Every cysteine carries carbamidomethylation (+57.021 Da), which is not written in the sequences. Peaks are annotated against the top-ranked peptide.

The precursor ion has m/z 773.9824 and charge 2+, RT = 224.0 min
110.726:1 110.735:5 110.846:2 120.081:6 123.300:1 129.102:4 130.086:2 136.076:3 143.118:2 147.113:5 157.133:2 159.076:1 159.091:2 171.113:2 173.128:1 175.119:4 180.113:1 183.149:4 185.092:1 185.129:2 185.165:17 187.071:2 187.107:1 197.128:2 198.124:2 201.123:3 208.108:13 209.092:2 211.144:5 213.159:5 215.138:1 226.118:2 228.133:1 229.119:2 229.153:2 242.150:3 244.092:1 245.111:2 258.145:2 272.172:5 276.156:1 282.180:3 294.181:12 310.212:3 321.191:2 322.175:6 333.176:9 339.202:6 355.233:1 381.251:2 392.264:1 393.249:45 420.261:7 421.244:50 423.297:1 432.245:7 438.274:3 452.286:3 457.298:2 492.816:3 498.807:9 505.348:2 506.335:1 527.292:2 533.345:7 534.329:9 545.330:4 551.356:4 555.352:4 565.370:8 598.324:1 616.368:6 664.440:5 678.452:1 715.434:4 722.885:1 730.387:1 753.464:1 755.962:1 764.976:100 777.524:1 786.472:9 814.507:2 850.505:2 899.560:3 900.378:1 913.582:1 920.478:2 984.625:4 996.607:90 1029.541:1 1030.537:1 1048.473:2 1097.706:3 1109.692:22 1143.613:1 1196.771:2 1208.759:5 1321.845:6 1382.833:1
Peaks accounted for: 764.98 (precursor-H2O++), 996.61 (y10), 421.24 (b4-NH3), 1109.69 (y11), 185.17 (int LV-CO), 208.11 (b2-H2O), 498.81 (y10++), 534.33 (b5-NH3), 786.47 (y8), 333.18 (y3), 565.37 (int PIAVAL), 533.35 (b5-H2O), 420.26 (b4-H2O), 432.25 (y4), 1321.85 (y13), 616.37 (y6), 322.18 (b3-NH3), 339.20 (b3), 211.14 (int PL), 1208.76 (y12), 147.11 (y1), 213.16 (int LV), 984.63 (b10-H2O), 555.35 (y11++), 545.33 (y5), 129.10 (y1-H2O), 183.15 (int PL-CO), 715.43 (y7), 551.36 (b5), 899.56 (y9), 438.27 (b4), 310.21 (int PLV), 282.18 (int PIA), 1097.71 (b11-H2O), 452.29 (int PIAVA), 242.15 (int AVA), 1196.77 (b12-H2O), 226.12 (b2), 185.13 (int IA), 381.25 (int PIAV), 209.09 (b2-NH3), 143.12 (int AV-CO), 321.19 (b3-H2O), 258.15 (y2-H2O), 171.11 (int AV), 157.13 (int IA-CO), 130.09 (y1-NH3), 187.07 (int GE), 198.12 (a2), 276.16 (y2), 423.30 (int PLVL), 913.58 (b9-H2O), 1382.83 (b14-H2O), 355.23 (int IAVA), 159.08 (int GE-CO)
Call: QPLVLPIAVALVGEK
Conf.: very high, 99%
Share of listed intensity explained: 77%
Bonds covered: 13 of 14
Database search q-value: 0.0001
Observed mass: 1545.950 Da
Order not fixed by the main ion series: Q1-P2

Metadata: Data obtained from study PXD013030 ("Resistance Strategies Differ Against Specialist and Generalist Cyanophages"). Experimental condition: organism: Synechococcus; treatment: cyanophage infection. Protease used: trypsin. The spectra come from Q Exactive, and fragmentation was by HCD.